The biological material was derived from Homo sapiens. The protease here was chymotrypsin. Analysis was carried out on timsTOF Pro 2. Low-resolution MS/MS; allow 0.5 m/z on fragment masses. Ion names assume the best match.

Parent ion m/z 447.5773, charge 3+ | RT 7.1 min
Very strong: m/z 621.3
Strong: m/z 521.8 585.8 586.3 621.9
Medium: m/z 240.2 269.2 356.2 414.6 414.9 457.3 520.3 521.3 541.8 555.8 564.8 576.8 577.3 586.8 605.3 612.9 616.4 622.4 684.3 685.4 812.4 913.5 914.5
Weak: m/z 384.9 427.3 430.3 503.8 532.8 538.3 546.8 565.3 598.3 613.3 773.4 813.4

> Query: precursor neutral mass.
A neutral mass of 1339.710 Da follows from (m/z − 1.00728) × 3.

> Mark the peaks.
y11(2+) at 621.3; y10(2+) at 585.8; y6 at 684.3; y9(2+) at 521.3; y8 at 913.5; y7 at 812.4; b11(2+) at 605.3; y8(2+) at 457.3; y6 M+1 at 685.4; y3 at 356.2; y2 at 269.2; y5-NH3 at 538.3; y4 at 427.3; y7 M+1 at 813.4

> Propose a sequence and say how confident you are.
VAEKTKEQASHL (prob. 99%)

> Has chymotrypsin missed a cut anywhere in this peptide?
Zero.

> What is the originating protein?
Beta-synuclein (SNCB, Q16143), residues 55 to 66.

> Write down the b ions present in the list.
b11.

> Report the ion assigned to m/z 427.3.
The ion at m/z 427.3 is y4, corresponding to the last 4 residues (ASHL), charge 1+.